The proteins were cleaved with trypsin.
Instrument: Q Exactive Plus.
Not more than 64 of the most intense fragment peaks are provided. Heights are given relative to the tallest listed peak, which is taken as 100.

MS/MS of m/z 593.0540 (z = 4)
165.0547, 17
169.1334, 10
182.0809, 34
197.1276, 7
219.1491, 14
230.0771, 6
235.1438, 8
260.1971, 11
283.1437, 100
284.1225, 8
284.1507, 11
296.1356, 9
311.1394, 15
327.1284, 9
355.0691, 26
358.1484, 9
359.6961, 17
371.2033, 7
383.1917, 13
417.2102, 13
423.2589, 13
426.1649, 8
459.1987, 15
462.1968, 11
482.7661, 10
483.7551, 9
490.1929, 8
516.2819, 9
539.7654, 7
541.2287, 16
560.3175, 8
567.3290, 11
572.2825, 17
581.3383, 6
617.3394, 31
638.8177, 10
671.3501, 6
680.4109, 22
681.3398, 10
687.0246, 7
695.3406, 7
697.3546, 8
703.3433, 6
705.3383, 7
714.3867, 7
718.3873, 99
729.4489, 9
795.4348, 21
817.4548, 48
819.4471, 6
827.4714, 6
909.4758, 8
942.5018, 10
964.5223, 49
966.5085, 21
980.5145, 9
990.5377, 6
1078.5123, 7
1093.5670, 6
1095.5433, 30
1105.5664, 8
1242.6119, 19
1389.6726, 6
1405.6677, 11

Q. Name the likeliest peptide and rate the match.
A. YFDVRPVLDNGEFVTGHYIK (99%)

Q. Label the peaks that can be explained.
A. 260.20 -> y2, 423.26 -> y3, 560.32 -> y4, 617.34 -> y5, 718.39 -> y6, 359.70 -> y6++, 817.45 -> y7, 964.52 -> y8, 482.77 -> y8++, 1093.57 -> y9, 687.02 -> y18+++, 311.14 -> b2, 426.16 -> b3, 681.34 -> b5, 990.54 -> b8, 1105.57 -> b9, 638.82 -> b11++, 1405.67 -> b12, 703.34 -> b12++, 283.14 -> a2, 169.13 -> internal PV-CO, 197.13 -> internal PV, 230.08 -> internal DN, 296.14 -> internal TGH, 358.15 -> internal GHY, 371.20 -> internal DVR, 459.20 -> internal TGHY

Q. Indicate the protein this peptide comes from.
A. Phosphatidylinositol-specific phospholipase C X domain-containing protein (NEZAVI_LOCUS3202, A0A9P0E9C6), residues 87 to 106.